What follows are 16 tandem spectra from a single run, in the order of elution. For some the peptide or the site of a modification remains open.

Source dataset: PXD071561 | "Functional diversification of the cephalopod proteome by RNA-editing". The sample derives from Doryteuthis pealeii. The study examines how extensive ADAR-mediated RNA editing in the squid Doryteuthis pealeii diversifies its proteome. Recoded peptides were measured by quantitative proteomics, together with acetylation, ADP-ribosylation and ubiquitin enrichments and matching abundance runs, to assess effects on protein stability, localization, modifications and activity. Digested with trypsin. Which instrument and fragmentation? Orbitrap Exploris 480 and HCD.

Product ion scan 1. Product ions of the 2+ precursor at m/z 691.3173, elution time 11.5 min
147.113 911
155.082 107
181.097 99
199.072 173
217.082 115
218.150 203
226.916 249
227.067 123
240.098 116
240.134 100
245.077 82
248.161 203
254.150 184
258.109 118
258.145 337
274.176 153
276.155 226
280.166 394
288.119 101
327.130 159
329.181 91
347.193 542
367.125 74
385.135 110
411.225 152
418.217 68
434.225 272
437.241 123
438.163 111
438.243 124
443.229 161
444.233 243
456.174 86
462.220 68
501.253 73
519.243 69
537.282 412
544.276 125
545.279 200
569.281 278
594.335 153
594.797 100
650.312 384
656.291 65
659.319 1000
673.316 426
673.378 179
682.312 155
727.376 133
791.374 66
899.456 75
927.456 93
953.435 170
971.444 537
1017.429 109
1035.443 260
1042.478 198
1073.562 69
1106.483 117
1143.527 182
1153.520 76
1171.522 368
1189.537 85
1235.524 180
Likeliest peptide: EDGTLRTM[Oxidation]N[Deamidated]AEK
Posterior probability: 0.75
Peak assignments:
y(1)	147.113
a(2)	217.082
b(2)-H2O	227.067
b(2)	245.077
y(2)-H2O	258.145
y(2)	276.155
y(3)-H2O	329.181
y(3)	347.193
b(4)-H2O	385.135
y(4)	462.220
y(10)-CH4SO^2	537.282
y(10)^2	569.281
precursor-CH4SO^2	659.319
precursor-H2O^2	682.312
b(9)-CH4SO	971.444
b(9)-H2O	1017.429
b(9)	1035.443
b(10)-CH4SO	1042.478
y(10)-CH4SO	1073.562
b(10)	1106.483
b(11)-CH4SO	1171.522
b(11)	1235.524

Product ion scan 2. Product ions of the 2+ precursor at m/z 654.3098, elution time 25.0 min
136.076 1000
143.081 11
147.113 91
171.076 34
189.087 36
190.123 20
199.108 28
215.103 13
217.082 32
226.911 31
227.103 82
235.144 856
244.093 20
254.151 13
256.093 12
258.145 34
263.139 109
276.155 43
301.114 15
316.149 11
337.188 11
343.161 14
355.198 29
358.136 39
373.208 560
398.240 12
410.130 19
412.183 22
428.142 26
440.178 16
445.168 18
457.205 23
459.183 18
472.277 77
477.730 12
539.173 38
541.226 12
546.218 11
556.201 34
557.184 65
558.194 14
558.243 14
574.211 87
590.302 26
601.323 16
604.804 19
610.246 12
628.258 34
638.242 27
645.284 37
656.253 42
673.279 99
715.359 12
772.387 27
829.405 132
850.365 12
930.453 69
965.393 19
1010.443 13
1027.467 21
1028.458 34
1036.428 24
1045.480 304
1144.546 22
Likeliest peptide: YVN[Deamidated]TGGNEVPEK
Posterior probability: 0.99
Calculated monoisotopic mass: 1306.6041 Da; Mass error: +0.7 ppm; Order not shown by the fragments: none
Peak assignments:
imm Y	136.076
y(1)	147.113
int. N[Deamidated]T-CO	189.087
int. PE-CO	199.108
int. VN[Deamidated]	215.103
int. N[Deamidated]T	217.082
int. PE	227.103
a(2)	235.144
int. NE	244.093
y(2)-H2O	258.145
b(2)	263.139
y(2)	276.155
int. GNE	301.114
int. VN[Deamidated]T	316.149
int. NEV	343.161
y(3)-H2O	355.198
int. GGNE	358.136
y(3)	373.208
y(4)	472.277
y(5)	601.323
y(6)	715.359
y(7)	772.387
y(8)	829.405
y(9)	930.453
y(10)-H2O	1027.467
y(10)-NH3	1028.458
y(10)	1045.480
y(11)	1144.546

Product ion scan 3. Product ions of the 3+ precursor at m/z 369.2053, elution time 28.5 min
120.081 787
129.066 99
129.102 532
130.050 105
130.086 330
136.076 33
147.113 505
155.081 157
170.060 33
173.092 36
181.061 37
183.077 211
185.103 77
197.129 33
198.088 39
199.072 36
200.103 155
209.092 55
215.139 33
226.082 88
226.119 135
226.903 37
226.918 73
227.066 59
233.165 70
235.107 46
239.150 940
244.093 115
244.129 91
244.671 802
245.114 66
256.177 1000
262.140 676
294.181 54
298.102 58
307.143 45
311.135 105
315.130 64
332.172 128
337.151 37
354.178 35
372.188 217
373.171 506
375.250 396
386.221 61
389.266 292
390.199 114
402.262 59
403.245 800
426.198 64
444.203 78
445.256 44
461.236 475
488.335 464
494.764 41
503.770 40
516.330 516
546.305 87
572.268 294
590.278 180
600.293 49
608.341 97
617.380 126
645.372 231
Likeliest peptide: VRFLEAQN[Deamidated]K
Posterior probability: 0.99
Calculated monoisotopic mass: 1104.5928 Da; Mass error: +1.2 ppm; Order not shown by the fragments: none
Peak assignments:
b(2)-NH3^2	120.081
y(1)-H2O	129.102
y(1)-NH3	130.086
y(1)	147.113
int. AQ	200.103
b(2)-NH3	239.150
int. QN[Deamidated]	244.093
y(2)-H2O	244.129
y(2)-NH3	245.114
b(2)	256.177
y(2)	262.140
int. AQN[Deamidated]	315.130
y(3)-H2O	372.188
y(3)-NH3	373.171
a(3)	375.250
b(3)-NH3	386.221
y(3)	390.199
b(3)	403.245
y(4)	461.236
a(4)	488.335
y(8)-H2O^2	494.764
y(8)^2	503.770
b(4)	516.330
int. RFLE	546.305
y(5)-H2O	572.268
y(5)	590.278
a(5)	617.380
b(5)	645.372

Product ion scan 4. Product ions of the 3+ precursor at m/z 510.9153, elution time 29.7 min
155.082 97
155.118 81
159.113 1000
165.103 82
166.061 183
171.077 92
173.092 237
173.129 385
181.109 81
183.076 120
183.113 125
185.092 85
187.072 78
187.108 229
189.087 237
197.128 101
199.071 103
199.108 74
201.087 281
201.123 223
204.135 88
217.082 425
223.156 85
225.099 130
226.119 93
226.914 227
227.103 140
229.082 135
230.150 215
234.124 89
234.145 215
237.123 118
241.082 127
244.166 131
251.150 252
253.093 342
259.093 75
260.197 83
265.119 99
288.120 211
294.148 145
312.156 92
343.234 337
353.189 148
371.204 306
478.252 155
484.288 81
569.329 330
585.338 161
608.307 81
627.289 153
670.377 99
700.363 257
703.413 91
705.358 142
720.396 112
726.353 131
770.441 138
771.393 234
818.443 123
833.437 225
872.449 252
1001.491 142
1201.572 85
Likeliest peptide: LSEAEQ[Deamidated]TADTLHSK
Posterior probability: 0.99
Calculated monoisotopic mass: 1529.7209 Da; Mass error: +2.0 ppm; Order not shown by the fragments: L1-S2, A4-E5, S13-K14
Peak assignments:
a(2)	173.129
b(2)-H2O	183.113
b(2)	201.123
y(2)	234.145
int. SEA	288.120
b(3)-H2O	312.156
y(3)	371.204
y(4)	484.288
y(5)	585.338
y(6)	700.363
y(7)	771.393
y(8)	872.449
y(9)	1001.491
y(11)	1201.572

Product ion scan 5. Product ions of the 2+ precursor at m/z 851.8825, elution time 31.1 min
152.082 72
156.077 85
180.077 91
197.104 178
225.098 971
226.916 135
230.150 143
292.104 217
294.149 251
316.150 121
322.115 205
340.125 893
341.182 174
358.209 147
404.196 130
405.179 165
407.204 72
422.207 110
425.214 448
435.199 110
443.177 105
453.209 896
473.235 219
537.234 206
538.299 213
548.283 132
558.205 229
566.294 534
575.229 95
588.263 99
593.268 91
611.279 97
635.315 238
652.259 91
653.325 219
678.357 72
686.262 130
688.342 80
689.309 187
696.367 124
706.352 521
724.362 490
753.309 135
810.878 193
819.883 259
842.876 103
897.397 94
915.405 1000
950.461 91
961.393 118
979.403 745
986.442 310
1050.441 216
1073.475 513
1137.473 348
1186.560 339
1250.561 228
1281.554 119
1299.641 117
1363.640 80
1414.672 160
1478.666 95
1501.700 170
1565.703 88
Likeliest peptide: HSDILSAPQ[Deamidated]TDDQM[Oxidation]K
Posterior probability: 0.98
Calculated monoisotopic mass: 1701.7516 Da; Mass error: -0.7 ppm; Order not shown by the fragments: P8-Q9, M14-K15
Peak assignments:
a(2)	197.104
b(2)	225.098
y(2)-CH4SO	230.150
y(2)	294.149
int. SDI	316.150
b(3)-H2O	322.115
b(3)	340.125
y(3)-CH4SO	358.209
y(3)-H2O	404.196
y(3)-NH3	405.179
y(3)	422.207
a(4)	425.214
b(4)-H2O	435.199
int. PQ[Deamidated]TD	443.177
b(4)	453.209
y(4)-CH4SO	473.235
y(4)	537.234
a(5)	538.299
b(5)-H2O	548.283
int. PQ[Deamidated]TDD	558.205
b(5)	566.294
y(5)-CH4SO	588.263
b(6)-H2O	635.315
y(5)	652.259
b(6)	653.325
int. PQ[Deamidated]TDDQ	686.262
y(6)-CH4SO	689.309
a(7)	696.367
b(7)-H2O	706.352
b(7)	724.362
y(6)	753.309
precursor-CH4SO^2	819.883
precursor-H2O^2	842.876
y(8)-CH4SO	915.405
b(9)	950.461
y(8)-H2O	961.393
y(8)	979.403
y(9)-CH4SO	986.442
y(9)	1050.441
y(10)-CH4SO	1073.475
y(10)	1137.473
y(11)-CH4SO	1186.560
y(11)	1250.561
b(12)	1281.554
y(12)-CH4SO	1299.641
y(12)	1363.640
y(13)-CH4SO	1414.672
y(13)	1478.666
y(14)-CH4SO	1501.700
y(14)	1565.703

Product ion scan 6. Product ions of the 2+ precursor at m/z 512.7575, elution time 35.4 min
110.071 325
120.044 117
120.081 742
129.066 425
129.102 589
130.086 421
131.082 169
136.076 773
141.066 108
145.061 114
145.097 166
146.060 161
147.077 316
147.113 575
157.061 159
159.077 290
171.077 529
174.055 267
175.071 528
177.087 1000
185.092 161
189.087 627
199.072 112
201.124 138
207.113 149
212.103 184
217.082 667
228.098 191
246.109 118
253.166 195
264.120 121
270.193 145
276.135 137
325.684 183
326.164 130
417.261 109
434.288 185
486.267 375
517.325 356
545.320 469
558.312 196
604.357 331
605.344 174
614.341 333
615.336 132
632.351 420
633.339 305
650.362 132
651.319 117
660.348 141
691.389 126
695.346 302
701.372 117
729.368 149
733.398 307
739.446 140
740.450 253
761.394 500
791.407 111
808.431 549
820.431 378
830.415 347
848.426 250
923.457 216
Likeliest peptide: TDLRFQSSA
Posterior probability: 0.99
Calculated monoisotopic mass: 1023.4985 Da; Mass error: +1.9 ppm; Order not shown by the fragments: S8-A9
Peak assignments:
imm F	120.081
y(2)-H2O	159.077
y(2)	177.087
a(2)	189.087
b(2)-H2O	199.072
b(2)	217.082
y(3)-H2O	246.109
y(3)	264.120
int. LRF	417.261
b(4)	486.267
int. LRFQ	545.320
a(5)	605.344
b(5)	633.339
y(6)	695.346
a(6)	733.398
b(6)	761.394
y(7)-NH3	791.407
y(7)	808.431
a(7)	820.431
b(7)-H2O	830.415
b(7)	848.426
y(8)	923.457

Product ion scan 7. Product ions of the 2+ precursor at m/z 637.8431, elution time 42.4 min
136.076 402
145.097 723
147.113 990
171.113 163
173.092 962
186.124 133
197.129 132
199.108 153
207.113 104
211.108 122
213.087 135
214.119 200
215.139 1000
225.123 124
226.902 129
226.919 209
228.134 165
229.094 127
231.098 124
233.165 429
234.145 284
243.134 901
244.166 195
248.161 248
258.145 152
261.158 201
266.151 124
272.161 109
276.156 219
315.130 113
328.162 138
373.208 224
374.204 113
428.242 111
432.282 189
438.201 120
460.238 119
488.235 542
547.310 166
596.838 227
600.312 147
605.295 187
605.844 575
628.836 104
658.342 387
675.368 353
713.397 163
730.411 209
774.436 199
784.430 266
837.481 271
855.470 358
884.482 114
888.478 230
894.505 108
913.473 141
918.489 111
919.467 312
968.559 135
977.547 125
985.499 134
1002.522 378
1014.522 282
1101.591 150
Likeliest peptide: TAVNNVQDALTK selected as M+1
Posterior probability: 0.99
Calculated monoisotopic mass: 1272.6674 Da; Order not shown by the fragments: T1-A2, A9-L10
Peak assignments:
a(2)	145.097
y(1)	147.113
b(2)	173.092
a(3)	244.166
y(2)	248.161
b(3)	272.161
int. QDA	315.130
int. VNN	328.162
y(4)	432.282
y(5)	547.310
y(6)-NH3	658.342
y(6)	675.368
y(7)	774.436
y(8)	888.478
y(9)-NH3	985.499
y(9)	1002.522
y(10)	1101.591

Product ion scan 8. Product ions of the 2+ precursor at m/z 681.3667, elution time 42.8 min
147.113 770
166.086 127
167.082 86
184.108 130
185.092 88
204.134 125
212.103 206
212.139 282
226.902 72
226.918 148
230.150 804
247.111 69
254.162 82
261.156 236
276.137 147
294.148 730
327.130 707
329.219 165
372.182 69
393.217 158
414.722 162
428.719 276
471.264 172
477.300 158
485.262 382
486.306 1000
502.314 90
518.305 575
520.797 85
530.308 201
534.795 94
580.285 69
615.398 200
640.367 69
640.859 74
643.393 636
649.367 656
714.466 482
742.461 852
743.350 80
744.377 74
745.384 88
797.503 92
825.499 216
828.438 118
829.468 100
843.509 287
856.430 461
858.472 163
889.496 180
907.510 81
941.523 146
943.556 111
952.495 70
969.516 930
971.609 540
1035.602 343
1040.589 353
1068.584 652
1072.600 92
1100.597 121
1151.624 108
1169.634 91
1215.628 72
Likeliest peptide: PNDPRYILVM[Oxidation]K
Posterior probability: 0.99
Calculated monoisotopic mass: 1360.7173 Da; Mass error: +1.1 ppm; Order not shown by the fragments: P1-N2, P4-R5
Peak assignments:
y(1)	147.113
a(2)	184.108
b(2)	212.103
y(2)-CH4SO	230.150
y(2)-H2O	276.137
y(2)	294.148
b(3)	327.130
y(3)-CH4SO	329.219
y(3)	393.217
b(7)^2	428.719
b(8)^2	485.262
y(8)-CH4SO^2	486.306
y(8)^2	518.305
int. PRYI	530.308
b(9)^2	534.795
b(5)	580.285
int. PRYIL	643.393
precursor-CH4SO^2	649.367
int. PRYILV	742.461
b(6)	743.350
a(7)	828.438
b(7)	856.430
a(8)	941.523
b(8)-NH3	952.495
b(8)	969.516
y(8)-CH4SO	971.609
y(8)	1035.602
a(9)	1040.589
b(9)	1068.584
b(10)-CH4SO	1151.624
b(10)	1215.628

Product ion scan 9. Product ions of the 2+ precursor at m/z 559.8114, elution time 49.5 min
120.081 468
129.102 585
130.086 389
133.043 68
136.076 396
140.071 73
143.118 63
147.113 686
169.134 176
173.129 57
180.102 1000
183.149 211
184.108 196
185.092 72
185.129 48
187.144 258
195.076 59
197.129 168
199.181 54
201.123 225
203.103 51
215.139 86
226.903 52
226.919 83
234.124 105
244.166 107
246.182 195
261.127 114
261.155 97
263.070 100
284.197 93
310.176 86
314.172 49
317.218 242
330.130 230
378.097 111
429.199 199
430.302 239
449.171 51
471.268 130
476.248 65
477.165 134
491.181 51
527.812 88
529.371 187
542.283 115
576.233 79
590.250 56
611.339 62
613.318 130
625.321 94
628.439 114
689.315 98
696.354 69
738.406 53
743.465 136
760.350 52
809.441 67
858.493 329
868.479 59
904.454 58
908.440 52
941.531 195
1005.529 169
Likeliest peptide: IM[Oxidation]N[Deamidated]DVVLAVK
Posterior probability: 0.99
Calculated monoisotopic mass: 1117.6053 Da; Mass error: +2.6 ppm; Order not shown by the fragments: none
Peak assignments:
y(1)-H2O	129.102
y(1)-NH3	130.086
y(1)	147.113
b(2)-CH4SO	197.129
y(2)	246.182
b(2)	261.127
int. VLA	284.197
int. DVV	314.172
y(3)	317.218
int. N[Deamidated]DV	330.130
int. M[Oxidation]N[Deamidated]D	378.097
int. N[Deamidated]DVV	429.199
y(4)	430.302
int. M[Oxidation]N[Deamidated]DV	477.165
b(4)	491.181
precursor-CH4SO^2	527.812
y(5)	529.371
b(5)	590.250
b(6)-CH4SO	625.321
y(6)	628.439
b(6)	689.315
b(7)-CH4SO	738.406
y(7)	743.465
b(8)-CH4SO	809.441
y(8)	858.493
y(9)-CH4SO	941.531
y(9)	1005.529

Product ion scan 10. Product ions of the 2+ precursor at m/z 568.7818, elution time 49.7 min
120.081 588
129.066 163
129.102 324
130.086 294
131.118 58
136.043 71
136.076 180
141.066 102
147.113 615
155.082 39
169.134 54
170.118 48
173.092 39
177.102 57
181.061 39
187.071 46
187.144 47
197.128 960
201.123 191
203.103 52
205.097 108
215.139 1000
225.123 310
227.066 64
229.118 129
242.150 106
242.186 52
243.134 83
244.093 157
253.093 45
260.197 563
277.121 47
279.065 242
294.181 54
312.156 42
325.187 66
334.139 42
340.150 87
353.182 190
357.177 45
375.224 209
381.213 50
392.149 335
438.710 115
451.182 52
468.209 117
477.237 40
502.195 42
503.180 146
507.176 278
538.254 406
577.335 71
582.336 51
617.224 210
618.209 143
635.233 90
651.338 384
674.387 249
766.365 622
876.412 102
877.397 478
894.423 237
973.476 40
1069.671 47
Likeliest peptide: ELQDLM[Dioxidation]DIK
Posterior probability: 0.90
Calculated monoisotopic mass: 1135.5431 Da; Mass error: +5.2 ppm; Order not shown by the fragments: E1-L2
Peak assignments:
y(1)-H2O	129.102
y(1)-NH3	130.086
y(1)	147.113
int. DL-CO	201.123
a(2)	215.139
b(2)-H2O	225.123
int. DL	229.118
int. LQ	242.150
y(2)-H2O	242.186
b(2)	243.134
int. QD	244.093
y(2)	260.197
int. LM[Dioxidation]	277.121
int. M[Dioxidation]D	279.065
b(3)-H2O	353.182
int. LQD	357.177
y(3)	375.224
int. DLM[Dioxidation]	392.149
y(7)-H2O^2	438.710
b(4)-H2O	468.209
int. DLM[Dioxidation]D	507.176
y(4)	538.254
y(5)	651.338
y(6)	766.365
y(7)-H2O	876.412
y(7)-NH3	877.397
y(7)	894.423

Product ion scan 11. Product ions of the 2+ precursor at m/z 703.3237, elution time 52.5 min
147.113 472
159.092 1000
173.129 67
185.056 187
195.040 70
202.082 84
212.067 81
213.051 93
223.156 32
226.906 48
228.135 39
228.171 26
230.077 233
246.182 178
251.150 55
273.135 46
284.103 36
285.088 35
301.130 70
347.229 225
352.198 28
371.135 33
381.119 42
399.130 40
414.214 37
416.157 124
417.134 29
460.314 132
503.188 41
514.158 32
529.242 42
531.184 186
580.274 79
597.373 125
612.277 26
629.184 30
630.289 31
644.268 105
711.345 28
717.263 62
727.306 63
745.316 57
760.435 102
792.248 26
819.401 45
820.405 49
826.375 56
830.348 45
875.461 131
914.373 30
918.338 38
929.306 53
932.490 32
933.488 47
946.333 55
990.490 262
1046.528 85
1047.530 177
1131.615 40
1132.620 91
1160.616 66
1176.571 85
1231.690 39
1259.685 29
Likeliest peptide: DNWDN[Deamidated]YHITVK
Posterior probability: 0.99
Calculated monoisotopic mass: 1404.6310 Da; Mass error: +1.3 ppm; Order not shown by the fragments: D1-N2
Peak assignments:
y(1)	147.113
imm W	159.092
a(2)	202.082
b(2)-H2O	212.067
b(2)-NH3	213.051
int. HI-CO	223.156
y(2)-H2O	228.171
b(2)	230.077
y(2)	246.182
int. HI	251.150
int. NW-CO	273.135
int. NW	301.130
y(3)	347.229
int. HIT	352.198
b(3)-NH3	399.130
int. YHI	414.214
b(3)	416.157
y(4)	460.314
a(4)	503.188
b(4)-NH3	514.158
int. N[Deamidated]YHI	529.242
b(4)	531.184
y(9)-NH3^2	580.274
y(5)	597.373
b(5)-NH3	629.184
y(6)	760.435
b(6)-NH3	792.248
y(7)	875.461
a(7)	918.338
b(7)-NH3	929.306
b(7)	946.333
y(8)	990.490
y(9)	1176.571

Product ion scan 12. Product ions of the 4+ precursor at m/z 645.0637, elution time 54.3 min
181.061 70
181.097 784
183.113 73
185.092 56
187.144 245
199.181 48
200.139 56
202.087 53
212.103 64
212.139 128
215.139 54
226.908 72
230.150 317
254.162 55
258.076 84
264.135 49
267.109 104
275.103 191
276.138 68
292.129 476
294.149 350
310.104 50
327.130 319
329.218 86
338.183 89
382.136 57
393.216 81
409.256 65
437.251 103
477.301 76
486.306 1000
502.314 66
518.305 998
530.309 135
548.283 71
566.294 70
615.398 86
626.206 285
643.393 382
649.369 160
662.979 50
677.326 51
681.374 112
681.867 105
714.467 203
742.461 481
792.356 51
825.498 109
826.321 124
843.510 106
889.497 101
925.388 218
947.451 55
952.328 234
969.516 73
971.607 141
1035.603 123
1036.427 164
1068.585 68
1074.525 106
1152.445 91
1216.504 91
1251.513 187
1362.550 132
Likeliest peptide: YQVSIHEN[Deamidated]EDPNDPRYILVM[Oxidation]K
Posterior probability: 0.65
Alternatives: YQVSIHENEDPN[Deamidated]DPRYILVM[Oxidation]K (confidence 0.15)
Peak assignments, assuming the first:
y(2)-CH4SO	230.150
a(2)	264.135
b(2)-NH3	275.103
y(2)-H2O	276.138
b(2)	292.129
y(2)	294.149
int. DPN	327.130
y(3)-CH4SO	329.218
int. SIH	338.183
int. HEN[Deamidated]	382.136
y(3)	393.216
int. VSIH	437.251
y(8)-CH4SO^2	486.306
y(8)^2	518.305
int. PRYI	530.309
int. PRYIL	643.393
y(16)^3	662.979
int. PRYILV	742.461
y(8)-CH4SO	971.607
y(8)	1035.603
b(10)	1216.504

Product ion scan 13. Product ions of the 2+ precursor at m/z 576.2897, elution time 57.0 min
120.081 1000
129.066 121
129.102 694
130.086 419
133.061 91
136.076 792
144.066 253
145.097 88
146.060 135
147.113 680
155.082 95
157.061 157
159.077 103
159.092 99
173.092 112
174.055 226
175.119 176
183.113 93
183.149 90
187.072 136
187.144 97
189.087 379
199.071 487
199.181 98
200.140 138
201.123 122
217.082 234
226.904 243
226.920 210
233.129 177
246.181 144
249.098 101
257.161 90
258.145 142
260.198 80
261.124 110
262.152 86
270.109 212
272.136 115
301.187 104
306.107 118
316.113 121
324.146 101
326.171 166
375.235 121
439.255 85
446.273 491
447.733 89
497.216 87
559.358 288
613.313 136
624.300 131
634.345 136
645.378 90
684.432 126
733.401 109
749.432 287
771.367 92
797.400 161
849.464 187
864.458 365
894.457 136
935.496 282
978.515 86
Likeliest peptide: DTADW[Trp->Kynurenin]IALSR
Posterior probability: 0.90
Calculated monoisotopic mass: 1150.5619 Da; Mass error: +2.6 ppm; Order not shown by the fragments: D1-T2
Peak assignments:
imm W	159.092
y(1)	175.119
a(2)	189.087
b(2)-H2O	199.071
b(2)	217.082
y(2)	262.152
b(3)-H2O	270.109
y(3)	375.235
y(4)	446.273
y(5)	559.358
y(6)	749.432
y(7)	864.458
y(8)	935.496

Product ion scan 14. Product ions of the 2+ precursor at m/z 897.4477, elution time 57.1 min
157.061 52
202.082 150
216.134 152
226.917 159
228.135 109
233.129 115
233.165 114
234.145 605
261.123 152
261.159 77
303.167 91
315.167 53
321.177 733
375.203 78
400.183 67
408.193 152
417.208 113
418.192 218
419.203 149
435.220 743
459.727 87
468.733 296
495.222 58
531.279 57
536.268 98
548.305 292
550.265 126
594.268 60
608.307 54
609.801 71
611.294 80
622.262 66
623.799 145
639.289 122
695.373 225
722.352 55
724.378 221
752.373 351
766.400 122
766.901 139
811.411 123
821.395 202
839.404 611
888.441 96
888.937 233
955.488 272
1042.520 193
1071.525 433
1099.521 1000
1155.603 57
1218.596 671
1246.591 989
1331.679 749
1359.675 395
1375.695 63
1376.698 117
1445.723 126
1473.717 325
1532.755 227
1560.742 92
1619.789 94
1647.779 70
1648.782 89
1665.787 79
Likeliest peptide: unassigned

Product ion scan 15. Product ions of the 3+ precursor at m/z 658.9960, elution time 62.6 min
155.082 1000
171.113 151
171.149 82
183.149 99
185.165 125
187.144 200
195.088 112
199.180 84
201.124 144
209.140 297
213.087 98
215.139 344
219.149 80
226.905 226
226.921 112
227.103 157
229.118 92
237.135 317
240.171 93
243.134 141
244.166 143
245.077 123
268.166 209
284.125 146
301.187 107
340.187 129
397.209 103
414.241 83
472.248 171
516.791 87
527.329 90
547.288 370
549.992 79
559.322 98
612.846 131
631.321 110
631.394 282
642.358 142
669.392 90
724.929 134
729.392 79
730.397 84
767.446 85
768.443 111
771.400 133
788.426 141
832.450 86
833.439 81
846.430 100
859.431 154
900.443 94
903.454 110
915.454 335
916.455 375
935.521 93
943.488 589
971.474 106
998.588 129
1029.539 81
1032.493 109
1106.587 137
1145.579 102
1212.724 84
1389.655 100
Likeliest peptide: LEQTLDELEDNLEREK selected as M+1
Posterior probability: 0.90
Calculated monoisotopic mass: 1972.9589 Da; Order not shown by the fragments: L1-E2, Q3-L5, D6-E7, N11-K16
Peak assignments:
a(2)	215.139
b(2)	243.134
y(6)-NH3	771.400
y(6)	788.426
y(7)	903.454
y(8)	1032.493
y(9)	1145.579
y(11)	1389.655

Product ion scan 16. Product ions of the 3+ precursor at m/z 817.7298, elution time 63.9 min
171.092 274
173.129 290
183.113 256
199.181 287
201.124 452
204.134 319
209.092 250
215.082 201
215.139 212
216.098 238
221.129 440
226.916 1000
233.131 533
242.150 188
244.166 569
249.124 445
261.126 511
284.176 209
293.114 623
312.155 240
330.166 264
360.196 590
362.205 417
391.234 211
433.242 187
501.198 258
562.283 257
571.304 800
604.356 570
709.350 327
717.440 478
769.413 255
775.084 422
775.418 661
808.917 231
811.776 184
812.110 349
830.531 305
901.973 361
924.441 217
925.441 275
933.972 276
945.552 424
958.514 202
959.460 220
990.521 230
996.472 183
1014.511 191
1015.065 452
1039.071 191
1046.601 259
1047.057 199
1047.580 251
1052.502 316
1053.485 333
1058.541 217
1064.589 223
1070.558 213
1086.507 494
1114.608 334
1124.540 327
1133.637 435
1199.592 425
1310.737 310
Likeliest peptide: ISELDDRADALQAGASQ[Deamidated]FEASAGK
Posterior probability: 0.50
Alternatives: ISELDDRADALQAGASQFEASAGK selected as M+1 (confidence 0.30); ISELDDRADALQ[Deamidated]AGASQFEASAGK (confidence 0.10)
Peak assignments, assuming the first:
a(2)	173.129
b(2)-H2O	183.113
b(2)	201.124
y(2)	204.134
int. GAS	216.098
b(3)-H2O	312.155
b(3)	330.166
y(4)	362.205
y(5)	433.242
y(6)	562.283
y(7)	709.350
y(10)	996.472
y(21)-H2O^2	1052.502
y(11)	1053.485
b(10)	1086.507
b(11)	1199.592